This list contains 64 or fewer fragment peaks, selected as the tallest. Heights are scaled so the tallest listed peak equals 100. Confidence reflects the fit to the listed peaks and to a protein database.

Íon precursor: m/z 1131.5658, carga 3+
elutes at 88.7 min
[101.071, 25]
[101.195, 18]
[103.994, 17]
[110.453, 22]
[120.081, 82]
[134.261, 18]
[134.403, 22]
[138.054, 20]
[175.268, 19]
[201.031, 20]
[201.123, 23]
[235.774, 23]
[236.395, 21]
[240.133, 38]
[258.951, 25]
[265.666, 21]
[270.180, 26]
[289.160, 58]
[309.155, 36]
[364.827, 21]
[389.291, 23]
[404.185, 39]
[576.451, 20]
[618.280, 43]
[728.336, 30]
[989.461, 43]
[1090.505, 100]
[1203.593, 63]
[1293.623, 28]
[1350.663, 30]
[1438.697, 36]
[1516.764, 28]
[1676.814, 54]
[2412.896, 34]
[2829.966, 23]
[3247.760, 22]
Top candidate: IGVPEEVSSVVC[+57.0215]FLLSPAASFITGQSVDVDGGR
Match confidence: 90%
Not ruled out: none found
Elemental formula: C149H238N38O50S | Precursor error: -6.3 ppm | Explained intensity: 56% | Protein match: Peroxisomal trans-2-enoyl-CoA reductase (PECR, Q9BY49) | Observed mass: 3391.676 Da
Matched peaks:
289.160: y3
404.185: y4
618.280: y6
989.461: y10
1090.505: y11
1203.593: y12
1350.663: y13
1676.814: y17
270.180: b3
1516.764: b14
201.123: internal LS
240.133: internal PAA
101.071: immonium Q
120.081: immonium F

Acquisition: The sample derives from Homo sapiens. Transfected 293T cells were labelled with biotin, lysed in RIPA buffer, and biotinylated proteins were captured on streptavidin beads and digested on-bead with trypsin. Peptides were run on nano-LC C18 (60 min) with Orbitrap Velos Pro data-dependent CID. Recorded for this sample: strain: HEK293T; material: cells, streptavidin pull-down of biotinylated proteins; treatment: biotin; dose: 500 µM biotin; time: 3 h biotin labelling; medium: DMEM with 10% fetal bovine serum. Cleaved with trypsin. Fragmentation: HCD; instrument: LTQ Orbitrap Velos.